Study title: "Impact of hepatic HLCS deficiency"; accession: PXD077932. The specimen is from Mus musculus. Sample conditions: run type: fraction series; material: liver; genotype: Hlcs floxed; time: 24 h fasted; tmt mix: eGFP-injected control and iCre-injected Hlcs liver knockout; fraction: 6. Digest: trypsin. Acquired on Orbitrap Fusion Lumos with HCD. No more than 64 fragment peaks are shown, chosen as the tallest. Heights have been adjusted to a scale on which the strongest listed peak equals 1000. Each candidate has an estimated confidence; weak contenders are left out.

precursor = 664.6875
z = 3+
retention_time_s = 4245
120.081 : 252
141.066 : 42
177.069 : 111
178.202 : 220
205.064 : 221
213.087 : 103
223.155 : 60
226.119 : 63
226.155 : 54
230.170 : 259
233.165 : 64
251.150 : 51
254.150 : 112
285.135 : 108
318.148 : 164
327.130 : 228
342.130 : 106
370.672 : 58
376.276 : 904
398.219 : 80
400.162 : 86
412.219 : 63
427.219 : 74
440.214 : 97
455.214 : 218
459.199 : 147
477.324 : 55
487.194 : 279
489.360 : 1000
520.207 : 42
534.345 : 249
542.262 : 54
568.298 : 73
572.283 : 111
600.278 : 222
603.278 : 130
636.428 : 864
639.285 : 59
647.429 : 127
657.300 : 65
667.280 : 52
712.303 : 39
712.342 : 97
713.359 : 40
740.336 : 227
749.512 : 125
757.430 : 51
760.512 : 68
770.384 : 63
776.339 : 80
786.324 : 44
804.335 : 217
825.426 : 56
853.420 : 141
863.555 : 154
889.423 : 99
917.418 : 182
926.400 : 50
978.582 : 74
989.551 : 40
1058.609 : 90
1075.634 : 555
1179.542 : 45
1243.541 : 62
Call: M(+15.99)GLSDFHIPDNLFLK(+229.16) (confidence 99%)
Elemental formula: C89[13C]4H143N20[15N]O25S
Monoisotopic mass: 1991.0389 Da
Share of listed intensity explained: 75%
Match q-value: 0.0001
From protein: Apolipoprotein B-100 (Apob, E9Q414)
Residues: 1266-1280
Species: Mus musculus
Stretches of unproven order: M1-G2, S4-D5
Fragment ions: imm(F) 120.081, b(2)-CH4SO 141.066, a(2) 177.069, b(2) 205.064, PD internal 213.087, HI-CO internal 223.155, intact tag 230.170, HI internal 251.150, b(3)-CH4SO 254.150, FH internal 285.135, b(3) 318.148, PDN internal 327.130, y(1) 376.276, FHI internal 398.219, DFH internal 400.162, IPDN internal 440.214, SDFH internal 487.194, y(2) 489.360, b(5) 520.207, b(6)-CH4SO 603.278, y(3) 636.428, a(6) 639.285, b(6) 667.280, b(7)-CH4SO 740.336, y(4) 749.512, a(7) 776.339, b(7)-H2O 786.324, b(7) 804.335, b(8)-CH4SO 853.420, y(5) 863.555, a(8) 889.423, b(8) 917.418, y(6) 978.582, y(7)-NH3 1058.609, y(7) 1075.634, b(11)-CH4SO 1179.542, b(11) 1243.541